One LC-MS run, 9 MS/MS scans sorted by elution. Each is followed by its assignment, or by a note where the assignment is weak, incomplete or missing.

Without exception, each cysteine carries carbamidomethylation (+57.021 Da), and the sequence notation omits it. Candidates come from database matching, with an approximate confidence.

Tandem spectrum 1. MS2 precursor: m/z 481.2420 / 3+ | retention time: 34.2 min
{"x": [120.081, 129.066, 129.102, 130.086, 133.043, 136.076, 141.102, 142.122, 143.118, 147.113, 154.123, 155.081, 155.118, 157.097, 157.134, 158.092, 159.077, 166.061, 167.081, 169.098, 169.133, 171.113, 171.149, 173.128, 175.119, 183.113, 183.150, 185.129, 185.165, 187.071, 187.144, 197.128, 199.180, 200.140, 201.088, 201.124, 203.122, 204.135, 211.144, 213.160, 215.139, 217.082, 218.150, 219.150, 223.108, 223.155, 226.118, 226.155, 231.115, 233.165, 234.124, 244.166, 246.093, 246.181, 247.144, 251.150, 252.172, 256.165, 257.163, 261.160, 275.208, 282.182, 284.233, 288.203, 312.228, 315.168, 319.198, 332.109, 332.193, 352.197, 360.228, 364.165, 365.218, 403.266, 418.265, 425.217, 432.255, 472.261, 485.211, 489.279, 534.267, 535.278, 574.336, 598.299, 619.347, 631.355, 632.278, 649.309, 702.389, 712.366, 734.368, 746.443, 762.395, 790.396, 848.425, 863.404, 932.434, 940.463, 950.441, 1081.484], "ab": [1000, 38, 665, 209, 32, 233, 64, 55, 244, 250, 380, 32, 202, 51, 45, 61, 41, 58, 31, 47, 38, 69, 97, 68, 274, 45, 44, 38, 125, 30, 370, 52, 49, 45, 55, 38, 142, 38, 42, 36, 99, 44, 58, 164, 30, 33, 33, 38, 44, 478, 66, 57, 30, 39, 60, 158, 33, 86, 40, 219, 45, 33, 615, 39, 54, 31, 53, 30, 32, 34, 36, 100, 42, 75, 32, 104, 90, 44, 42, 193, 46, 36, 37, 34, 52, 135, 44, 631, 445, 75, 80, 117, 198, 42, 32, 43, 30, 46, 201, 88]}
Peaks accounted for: imm F (120.081); y1-H2O (129.102); y1-NH3 (130.086); y1 (147.113); a2 (233.165); internal GAK (257.163); b2 (261.160); y2 (275.208); internal SED (332.109); b3 (360.228); y4 (403.266); y6 (619.347); y7 (734.368); y8 (863.404); y9-H2O (932.434); y9 (950.441); y10 (1081.484)
Top hit: IFVMSEDSEGAKK with an M+1 precursor (confident)
Chemical formula: C62H101N15O22S
Calculated mass: 1439.6966 Da
Cleavages seen: 9 of 12

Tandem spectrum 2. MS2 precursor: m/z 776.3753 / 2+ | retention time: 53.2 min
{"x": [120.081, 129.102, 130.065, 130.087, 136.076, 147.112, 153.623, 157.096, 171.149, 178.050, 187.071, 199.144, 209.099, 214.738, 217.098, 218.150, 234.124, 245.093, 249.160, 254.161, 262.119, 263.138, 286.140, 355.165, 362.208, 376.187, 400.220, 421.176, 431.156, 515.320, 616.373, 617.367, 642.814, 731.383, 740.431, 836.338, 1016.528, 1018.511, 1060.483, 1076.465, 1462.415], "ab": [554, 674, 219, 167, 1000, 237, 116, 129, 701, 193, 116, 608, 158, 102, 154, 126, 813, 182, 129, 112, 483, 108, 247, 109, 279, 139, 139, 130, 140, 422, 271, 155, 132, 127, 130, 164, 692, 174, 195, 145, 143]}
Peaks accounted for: imm F (120.081); y1-H2O (129.102); y1-NH3 (130.087); y1 (147.112); y2 (218.150); a2 (234.124); b2-NH3 (245.093); b2 (262.119); internal PST (286.140); y5 (515.320); y6 (616.373); y7 (731.383); y10 (1016.528)
Top hit: NFTGDPSTDTPSLAK with an M+1 precursor (confident)
Chemical formula: C66H103N17O26
Calculated mass: 1549.7260 Da
Cleavages seen: 7 of 14

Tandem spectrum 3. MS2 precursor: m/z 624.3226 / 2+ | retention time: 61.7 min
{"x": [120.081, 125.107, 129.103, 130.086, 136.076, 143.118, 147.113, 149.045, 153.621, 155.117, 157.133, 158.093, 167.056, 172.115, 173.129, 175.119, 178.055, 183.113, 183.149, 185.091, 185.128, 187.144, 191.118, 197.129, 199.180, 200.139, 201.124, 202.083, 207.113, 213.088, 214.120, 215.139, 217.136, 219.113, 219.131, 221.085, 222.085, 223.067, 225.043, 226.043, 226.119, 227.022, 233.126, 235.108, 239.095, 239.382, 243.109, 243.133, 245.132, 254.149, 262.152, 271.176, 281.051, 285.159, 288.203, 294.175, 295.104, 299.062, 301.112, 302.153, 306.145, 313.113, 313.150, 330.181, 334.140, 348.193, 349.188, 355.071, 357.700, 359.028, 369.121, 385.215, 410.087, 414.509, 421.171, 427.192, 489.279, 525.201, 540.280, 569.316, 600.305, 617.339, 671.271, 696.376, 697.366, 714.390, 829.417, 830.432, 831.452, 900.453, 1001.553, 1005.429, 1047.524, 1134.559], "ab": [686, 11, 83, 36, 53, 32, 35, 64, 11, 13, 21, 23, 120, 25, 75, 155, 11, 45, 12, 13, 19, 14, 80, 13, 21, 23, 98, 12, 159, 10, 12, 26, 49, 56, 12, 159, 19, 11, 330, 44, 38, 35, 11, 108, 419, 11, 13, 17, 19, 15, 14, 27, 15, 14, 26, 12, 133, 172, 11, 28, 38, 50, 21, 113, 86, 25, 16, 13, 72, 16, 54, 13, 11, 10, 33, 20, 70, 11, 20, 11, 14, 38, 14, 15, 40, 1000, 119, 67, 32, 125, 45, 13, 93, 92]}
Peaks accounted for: imm F (120.081); y1-NH3 (158.093); a2 (173.129); y1 (175.119); b2-H2O (183.113); internal DP-CO (185.091); internal FA-CO (191.118); b2 (201.124); internal SN (202.083); internal SF-CO (207.113); internal DP (213.088); internal FA (219.113); internal PQ (226.119); internal SF (235.108); y2-NH3 (271.176); y2 (288.203); internal SFA (306.145); internal PQS (313.150); b3-H2O (330.181); internal FAD (334.140); b3 (348.193); y6-NH3 2+ (349.188); y6 2+ (357.700); internal SFAD (421.171); internal PQSN (427.192); y4 (489.279); internal PQSNI (540.280); y5-NH3 (600.305); y5 (617.339); y6-H2O (696.376); y6-NH3 (697.366); y6 (714.390); y7 (829.417); y8 (900.453); y9 (1047.524); y10 (1134.559)
Top hit: ISFADPQSNIR (confident)
Chemical formula: C54H86N16O18
Calculated mass: 1246.6306 Da
Cleavages seen: 9 of 10

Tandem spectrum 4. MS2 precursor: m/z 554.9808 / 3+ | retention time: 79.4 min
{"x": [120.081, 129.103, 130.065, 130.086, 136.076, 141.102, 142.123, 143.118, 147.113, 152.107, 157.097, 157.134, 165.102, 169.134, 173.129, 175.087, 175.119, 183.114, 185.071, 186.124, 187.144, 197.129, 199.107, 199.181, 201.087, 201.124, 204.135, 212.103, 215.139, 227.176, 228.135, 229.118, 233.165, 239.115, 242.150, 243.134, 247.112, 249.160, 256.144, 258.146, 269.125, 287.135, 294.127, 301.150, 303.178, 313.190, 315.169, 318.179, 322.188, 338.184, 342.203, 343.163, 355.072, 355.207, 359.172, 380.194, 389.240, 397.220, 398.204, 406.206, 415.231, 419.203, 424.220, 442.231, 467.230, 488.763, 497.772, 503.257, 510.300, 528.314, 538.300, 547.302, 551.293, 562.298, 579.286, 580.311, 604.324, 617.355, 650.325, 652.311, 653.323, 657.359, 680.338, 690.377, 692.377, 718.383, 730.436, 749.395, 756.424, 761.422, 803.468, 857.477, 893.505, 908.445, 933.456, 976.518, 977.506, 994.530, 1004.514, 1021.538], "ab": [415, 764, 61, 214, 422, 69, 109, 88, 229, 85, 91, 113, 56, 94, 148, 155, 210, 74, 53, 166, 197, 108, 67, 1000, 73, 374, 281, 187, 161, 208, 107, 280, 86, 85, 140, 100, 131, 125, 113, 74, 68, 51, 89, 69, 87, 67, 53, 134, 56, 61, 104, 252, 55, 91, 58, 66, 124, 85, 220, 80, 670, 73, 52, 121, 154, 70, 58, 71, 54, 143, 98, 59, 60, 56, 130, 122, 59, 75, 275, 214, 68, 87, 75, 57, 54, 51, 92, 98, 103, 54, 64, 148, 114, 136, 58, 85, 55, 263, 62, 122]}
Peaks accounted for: y1-H2O (129.103); y1-NH3 (130.086); y1 (147.113); y2-H2O (186.124); a2 (199.181); y2 (204.135); b2 (227.176); y5-NH3 2+ (256.144); internal PNG (269.125); y3-NH3 (301.150); y3 (318.179); internal VHT (338.184); b3 (342.203); internal DLN (343.163); y4-H2O (397.220); y4-NH3 (398.204); y4 (415.231); internal DLNV (442.231); y9-H2O 2+ (488.763); y9 2+ (497.772); y5 (528.314); y10-H2O 2+ (538.300); y10 2+ (547.302); y11 2+ (604.324); y6 (657.359); y13 2+ (718.383); y7 (756.424); y8 (857.477); y9-H2O (976.518); y9-NH3 (977.506); y9 (994.530)
Top hit: IIDLNVHTVELPNGK with an M+1 precursor (confident)
Chemical formula: C74H124N20O23
Calculated mass: 1660.9148 Da
Cleavages seen: 13 of 14

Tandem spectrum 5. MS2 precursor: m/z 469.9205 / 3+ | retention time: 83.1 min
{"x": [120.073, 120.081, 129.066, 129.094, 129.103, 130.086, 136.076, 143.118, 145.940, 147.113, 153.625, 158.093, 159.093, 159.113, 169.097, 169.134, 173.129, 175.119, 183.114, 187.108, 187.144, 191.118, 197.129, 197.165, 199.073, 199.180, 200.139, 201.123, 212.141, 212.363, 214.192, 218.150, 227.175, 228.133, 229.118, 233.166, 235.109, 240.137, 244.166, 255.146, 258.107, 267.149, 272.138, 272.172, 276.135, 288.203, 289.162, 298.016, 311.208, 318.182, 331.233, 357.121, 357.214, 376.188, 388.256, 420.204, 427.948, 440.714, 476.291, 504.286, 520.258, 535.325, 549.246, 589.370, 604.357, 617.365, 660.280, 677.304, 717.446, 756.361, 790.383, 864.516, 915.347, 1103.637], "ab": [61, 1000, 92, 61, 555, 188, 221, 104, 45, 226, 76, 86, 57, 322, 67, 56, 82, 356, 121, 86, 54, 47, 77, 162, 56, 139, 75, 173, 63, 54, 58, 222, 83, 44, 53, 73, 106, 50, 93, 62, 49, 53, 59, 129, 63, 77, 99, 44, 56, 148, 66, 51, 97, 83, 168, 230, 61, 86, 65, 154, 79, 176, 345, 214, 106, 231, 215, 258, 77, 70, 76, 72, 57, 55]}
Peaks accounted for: imm F (120.081); y1-NH3 (158.093); y1 (175.119); a2 (214.192); y2-NH3 (272.138); y2 (289.162); b3 (357.214); internal LDF (376.188); y3 (420.204); a4 (476.291); b4 (504.286); y4 (549.246); a5 (589.370); b5 (617.365); y5-NH3 (660.280); y5 (677.304); y6 (790.383)
Top hit: KLDFILQEMNR with an M+1 precursor (confident)
Chemical formula: C62H103N17O18S
Calculated mass: 1405.7388 Da
Cleavages seen: 8 of 10

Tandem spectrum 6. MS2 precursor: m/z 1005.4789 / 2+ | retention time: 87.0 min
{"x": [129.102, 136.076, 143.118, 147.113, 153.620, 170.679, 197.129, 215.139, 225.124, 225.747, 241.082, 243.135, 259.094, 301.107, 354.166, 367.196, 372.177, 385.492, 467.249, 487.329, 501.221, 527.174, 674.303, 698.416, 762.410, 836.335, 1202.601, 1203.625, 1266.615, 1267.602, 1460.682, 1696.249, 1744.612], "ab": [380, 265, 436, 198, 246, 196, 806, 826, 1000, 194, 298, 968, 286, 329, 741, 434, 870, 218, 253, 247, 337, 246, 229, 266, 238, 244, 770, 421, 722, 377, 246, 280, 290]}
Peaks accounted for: y1-H2O (129.102); imm Y (136.076); y1 (147.113); a2 (215.139); b2-H2O (225.124); internal EE-H2O (241.082); b2 (243.135); internal EE (259.094); b3-H2O (354.166); b3 (372.177); b4-H2O (467.249); y4 (487.329); internal ELEE (501.221); y7 (762.410); y11-CH4SO (1202.601); y11 (1266.615)
Top hit: EIELEEPYEN(deam)M(ox)GAQLVK with an M+1 precursor (probable)
Chemical formula: C87H137N19O33S
Calculated mass: 2007.9347 Da
Cleavages seen: 6 of 16

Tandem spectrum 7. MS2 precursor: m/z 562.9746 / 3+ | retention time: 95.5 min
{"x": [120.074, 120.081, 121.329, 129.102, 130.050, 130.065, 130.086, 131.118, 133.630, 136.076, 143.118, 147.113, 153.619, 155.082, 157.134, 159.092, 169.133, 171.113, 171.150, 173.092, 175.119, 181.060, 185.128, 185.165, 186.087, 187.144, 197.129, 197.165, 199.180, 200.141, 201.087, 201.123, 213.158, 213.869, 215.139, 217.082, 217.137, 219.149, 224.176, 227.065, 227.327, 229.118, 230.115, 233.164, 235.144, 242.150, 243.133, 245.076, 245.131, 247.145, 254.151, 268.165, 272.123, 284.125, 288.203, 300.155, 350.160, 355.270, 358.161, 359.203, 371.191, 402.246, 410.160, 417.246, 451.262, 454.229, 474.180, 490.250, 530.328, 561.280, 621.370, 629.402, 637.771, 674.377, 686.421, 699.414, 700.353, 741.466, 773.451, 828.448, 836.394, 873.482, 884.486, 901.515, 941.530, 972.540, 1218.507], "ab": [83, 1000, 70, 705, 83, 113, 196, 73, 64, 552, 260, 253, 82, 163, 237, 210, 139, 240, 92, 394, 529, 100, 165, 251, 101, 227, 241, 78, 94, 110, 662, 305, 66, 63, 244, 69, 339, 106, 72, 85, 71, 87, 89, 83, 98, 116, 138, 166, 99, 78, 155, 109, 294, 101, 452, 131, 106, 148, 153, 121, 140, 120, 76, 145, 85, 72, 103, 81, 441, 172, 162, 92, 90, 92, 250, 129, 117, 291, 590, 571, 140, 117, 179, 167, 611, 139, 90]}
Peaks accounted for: a2 (173.092); y1 (175.119); b2 (201.087); b3 (272.123); y2 (288.203); internal EAV (300.155); b4 (371.191); y3 (417.246); y8 2+ (451.262); y4 (530.328); y5 (629.402); y6 (686.421); y7 (773.451); y8-NH3 (884.486); y8 (901.515)
Top hit: AEAVEATLQSGVLEIR with an M+1 precursor (confident)
Chemical formula: C72H124N20O26
Calculated mass: 1684.8996 Da
Cleavages seen: 11 of 15

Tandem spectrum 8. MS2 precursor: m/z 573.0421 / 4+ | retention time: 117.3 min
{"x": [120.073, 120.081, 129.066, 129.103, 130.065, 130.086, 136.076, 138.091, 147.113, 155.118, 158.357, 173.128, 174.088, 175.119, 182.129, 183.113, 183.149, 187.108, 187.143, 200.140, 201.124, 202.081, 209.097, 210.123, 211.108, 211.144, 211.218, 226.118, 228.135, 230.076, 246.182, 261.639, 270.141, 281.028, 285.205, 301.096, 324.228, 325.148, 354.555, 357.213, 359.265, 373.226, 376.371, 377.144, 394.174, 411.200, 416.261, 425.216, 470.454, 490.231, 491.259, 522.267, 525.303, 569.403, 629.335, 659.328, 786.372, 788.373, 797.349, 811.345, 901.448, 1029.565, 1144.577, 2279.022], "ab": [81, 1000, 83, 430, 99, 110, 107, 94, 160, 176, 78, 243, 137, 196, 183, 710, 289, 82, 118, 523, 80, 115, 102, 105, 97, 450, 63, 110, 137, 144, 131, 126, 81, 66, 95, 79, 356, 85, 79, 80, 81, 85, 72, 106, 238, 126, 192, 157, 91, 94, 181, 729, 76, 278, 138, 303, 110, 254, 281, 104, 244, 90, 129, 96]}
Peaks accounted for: imm F (120.081); imm Y (136.076); y1 (175.119); a2 (200.140); b2-H2O (210.123); b2-NH3 (211.108); b2 (228.135); y4 2+ (261.639); b3-NH3 (325.148); internal LDK (357.213); b4-H2O (411.200); y3 (425.216); y4 (522.267); y10 2+ (629.335); y5 (659.328); b7-H2O (786.372); y6 (788.373); y7 (901.448); y8 (1029.565); y9 (1144.577)
Top hit: QVNSLFDN(deam)LLDKLEHPYSR (likely) / QVNSLFDNLLDKLEHPYSR with an M+1 precursor (unlikely)
Deamidation and a 13C precursor both add about 1 Da.

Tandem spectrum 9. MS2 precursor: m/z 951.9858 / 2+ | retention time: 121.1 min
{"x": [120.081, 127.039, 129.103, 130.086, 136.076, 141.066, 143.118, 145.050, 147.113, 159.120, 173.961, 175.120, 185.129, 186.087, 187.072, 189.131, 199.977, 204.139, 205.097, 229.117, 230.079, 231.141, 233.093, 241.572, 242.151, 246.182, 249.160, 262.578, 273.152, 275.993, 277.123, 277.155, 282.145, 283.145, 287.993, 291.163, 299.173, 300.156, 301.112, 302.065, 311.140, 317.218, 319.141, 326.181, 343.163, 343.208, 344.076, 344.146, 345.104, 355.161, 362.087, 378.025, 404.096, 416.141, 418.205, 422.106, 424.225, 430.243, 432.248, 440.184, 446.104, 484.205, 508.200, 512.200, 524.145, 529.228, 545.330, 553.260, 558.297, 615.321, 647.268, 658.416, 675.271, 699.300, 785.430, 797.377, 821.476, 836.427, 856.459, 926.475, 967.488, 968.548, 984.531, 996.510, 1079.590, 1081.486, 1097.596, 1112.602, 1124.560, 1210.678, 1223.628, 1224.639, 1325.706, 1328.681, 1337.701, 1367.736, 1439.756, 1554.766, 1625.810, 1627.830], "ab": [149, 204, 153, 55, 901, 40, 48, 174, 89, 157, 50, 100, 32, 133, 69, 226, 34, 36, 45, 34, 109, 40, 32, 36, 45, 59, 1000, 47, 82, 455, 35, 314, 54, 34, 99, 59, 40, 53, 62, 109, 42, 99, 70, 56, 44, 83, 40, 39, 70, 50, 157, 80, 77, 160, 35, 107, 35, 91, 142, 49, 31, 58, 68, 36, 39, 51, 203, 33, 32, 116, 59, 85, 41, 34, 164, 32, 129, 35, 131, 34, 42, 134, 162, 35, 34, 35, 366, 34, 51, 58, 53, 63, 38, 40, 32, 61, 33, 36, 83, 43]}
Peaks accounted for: imm F (120.081); y1-H2O (129.103); y1-NH3 (130.086); imm Y (136.076); y1 (147.113); internal IA (185.129); internal AD (187.072); internal DI (229.117); internal DN (230.079); y2 (246.182); a2 (249.160); b2 (277.155); internal FY-CO (283.145); internal IAD (300.156); internal FY (311.140); y3 (317.218); internal NDI (343.163); internal DND (345.104); internal ADND (416.141); internal FYI (424.225); y4 (432.248); internal EFY (440.184); y5 (545.330); y6 (658.416); b6-NH3 (675.271); y7 (821.476); y8 (968.548); y9-H2O (1079.590); b9 (1081.486); y9 (1097.596); y10 (1210.678); y11 (1325.706); y12 (1439.756); y13 (1554.766); y14 (1625.810)
Top hit: YIADNDIEFYILDAVK with an M+1 precursor (confident)
Chemical formula: C89H132N18O28
Calculated mass: 1900.9458 Da
Cleavages seen: 14 of 15

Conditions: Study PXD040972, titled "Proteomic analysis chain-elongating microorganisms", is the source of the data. A chain-elongating enrichment culture dominated by Clostridium kluyveri was grown in batch bioreactors with ethanol as the only substrate (or with added acetate or butyrate) to test whether the catabolic stoichiometry shifts, for example to direct ethanol-to-hexanoate conversion. Whole-cell shotgun proteomics compared biomass from the inoculum with samples taken at the start of later metabolic phases of the ethanol-only batch, each injected in technical replicate. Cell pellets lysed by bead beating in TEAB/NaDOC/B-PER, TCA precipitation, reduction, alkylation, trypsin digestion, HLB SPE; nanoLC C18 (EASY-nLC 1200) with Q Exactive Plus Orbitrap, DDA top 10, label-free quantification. Conditions of this sample: organism: Clostridium kluyveri-dominated enrichment culture; material: cell pellet; medium: mineral medium. Enzyme: trypsin. MS/MS fragmentation: HCD.